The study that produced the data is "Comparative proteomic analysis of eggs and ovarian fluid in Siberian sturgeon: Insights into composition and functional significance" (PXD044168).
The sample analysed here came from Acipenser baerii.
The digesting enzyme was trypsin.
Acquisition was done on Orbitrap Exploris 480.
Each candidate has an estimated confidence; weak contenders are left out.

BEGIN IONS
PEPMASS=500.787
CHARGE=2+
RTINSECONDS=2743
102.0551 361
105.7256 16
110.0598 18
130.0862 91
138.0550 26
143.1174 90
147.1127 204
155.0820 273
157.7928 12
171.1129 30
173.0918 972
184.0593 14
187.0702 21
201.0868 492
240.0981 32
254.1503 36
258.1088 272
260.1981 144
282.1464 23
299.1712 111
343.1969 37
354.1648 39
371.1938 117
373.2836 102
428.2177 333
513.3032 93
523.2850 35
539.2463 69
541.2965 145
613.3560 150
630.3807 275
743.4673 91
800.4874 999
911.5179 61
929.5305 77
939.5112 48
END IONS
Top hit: AEGLQEILK
ID confidence: firm
Other candidates: none close
PTMs: none
Chemical formula: C44H77N11O15
Calculated mass: 999.5601 Da
Explained intensity: 86%
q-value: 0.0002
Assigned peaks: imm. E 102.0551; y1-NH3 130.0862; GL-CO internal 143.1174; y1 147.1127; GL internal 171.1129; a2 173.0918; EG internal 187.0702; b2 201.0868; b3-H2O 240.0981; b3 258.1088; y2 260.1981; GLQ internal 299.1712; a4 343.1969; b4 371.1938; y3 373.2836; EGLQ internal 428.2177; y5-NH3 613.3560; y5 630.3807; y6 743.4673; y7 800.4874; y8-H2O 911.5179; y8 929.5305